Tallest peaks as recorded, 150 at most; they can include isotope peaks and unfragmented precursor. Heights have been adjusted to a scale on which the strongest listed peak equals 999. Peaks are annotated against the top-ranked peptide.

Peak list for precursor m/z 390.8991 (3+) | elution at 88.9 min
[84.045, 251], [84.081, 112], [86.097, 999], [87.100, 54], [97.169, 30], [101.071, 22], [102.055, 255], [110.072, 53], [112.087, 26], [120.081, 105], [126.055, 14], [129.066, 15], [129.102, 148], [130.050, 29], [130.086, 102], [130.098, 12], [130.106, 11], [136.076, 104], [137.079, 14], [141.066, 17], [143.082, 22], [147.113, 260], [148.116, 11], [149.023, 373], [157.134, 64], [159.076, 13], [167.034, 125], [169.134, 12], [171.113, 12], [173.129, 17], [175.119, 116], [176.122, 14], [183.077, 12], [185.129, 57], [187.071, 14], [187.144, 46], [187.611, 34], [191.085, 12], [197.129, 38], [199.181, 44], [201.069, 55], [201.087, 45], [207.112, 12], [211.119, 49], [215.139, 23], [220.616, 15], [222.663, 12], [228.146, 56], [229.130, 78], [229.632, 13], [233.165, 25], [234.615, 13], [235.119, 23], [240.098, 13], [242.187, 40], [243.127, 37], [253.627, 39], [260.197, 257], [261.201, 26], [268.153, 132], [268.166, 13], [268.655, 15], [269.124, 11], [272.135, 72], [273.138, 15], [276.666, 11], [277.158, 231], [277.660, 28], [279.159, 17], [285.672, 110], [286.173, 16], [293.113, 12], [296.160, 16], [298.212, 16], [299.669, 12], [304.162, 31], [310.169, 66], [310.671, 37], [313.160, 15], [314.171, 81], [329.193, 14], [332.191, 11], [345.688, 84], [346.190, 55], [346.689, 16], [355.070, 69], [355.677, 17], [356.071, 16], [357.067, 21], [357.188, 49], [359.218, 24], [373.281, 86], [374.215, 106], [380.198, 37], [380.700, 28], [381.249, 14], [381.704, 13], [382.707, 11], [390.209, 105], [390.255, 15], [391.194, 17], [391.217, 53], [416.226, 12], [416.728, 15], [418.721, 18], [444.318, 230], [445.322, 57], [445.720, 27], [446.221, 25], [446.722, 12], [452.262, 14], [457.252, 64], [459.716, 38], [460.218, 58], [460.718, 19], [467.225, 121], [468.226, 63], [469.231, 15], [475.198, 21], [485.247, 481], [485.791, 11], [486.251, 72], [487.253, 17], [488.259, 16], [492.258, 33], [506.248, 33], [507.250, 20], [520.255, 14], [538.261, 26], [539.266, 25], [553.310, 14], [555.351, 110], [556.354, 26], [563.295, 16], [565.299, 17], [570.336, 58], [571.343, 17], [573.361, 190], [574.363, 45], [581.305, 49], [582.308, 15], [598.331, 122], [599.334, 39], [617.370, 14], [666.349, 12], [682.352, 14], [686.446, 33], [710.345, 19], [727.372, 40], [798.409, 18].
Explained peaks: 86.097 is imm. L/I; 485.247 is b4; 147.113 is y1; 260.197 is y2; 102.055 is imm. E; 84.045 is imm. E-H2O; 444.318 is y4; 573.361 is y5; 129.102 is y1-H2O; 598.331 is b5; 84.081 is imm. K-NH3; 555.351 is y5-H2O; 130.086 is y1-NH3; 373.281 is y3; 314.171 is int(LEA); 486.251 is b4 isotope; 457.252 is a4; 157.134 is int(AI-CO); 570.336 is a5; 185.129 is int(AI); 445.322 is y4 isotope; 228.146 is b2; 87.100 is imm. L/I isotope; 581.305 is b5-NH3; 211.119 is b2-NH3; 357.188 is b3; 187.144 is y3(2+); 201.087 is int(EA); 574.363 is y5 isotope; 727.372 is b6; 242.187 is y2-H2O; 599.334 is b5 isotope; 243.127 is b4(2+); 686.446 is y6; 556.354 is y5-H2O isotope; 261.201 is y2 isotope; 112.087 is imm. R-NH3; 101.071 is imm. Q; 710.345 is b6-NH3; 798.409 is b7; 571.343 is a5 isotope; 487.253 is b4 2nd isotope; 355.677 is b6-NH3(2+); 296.160 is int(LEA-H2O); 298.212 is int(AII); 582.308 is b5-NH3 isotope; 329.193 is a3; 234.615 is b4-NH3(2+); 222.663 is y4(2+); 299.669 is b5(2+); 183.077 is int(EA-H2O); 148.116 is y1 isotope
Call: AREQLEAIIK (prob. 99%)
Formula: C51H91N15O16; Theoretical neutral mass: 1169.6768 Da; Precursor error: -1.2 ppm; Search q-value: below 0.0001; From protein: Drosophila dodeca-satellite protein 1 (Dp1, Q9U982); Residues: 801-810; Organism: Drosophila melanogaster; Precursor neutral mass: 1169.675 Da

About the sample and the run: Source organism: Drosophila melanogaster. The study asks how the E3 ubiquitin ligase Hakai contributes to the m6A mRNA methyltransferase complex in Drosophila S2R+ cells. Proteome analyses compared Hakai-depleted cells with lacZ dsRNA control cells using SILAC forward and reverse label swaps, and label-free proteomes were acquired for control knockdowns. Sample conditions: strain: S2R+; material: cells; genotype: control knockdown (lacZ dsRNA). Enzyme used for proteolysis: trypsin. The mass spectrometer used was Q Exactive Plus, with HCD as the fragmentation method.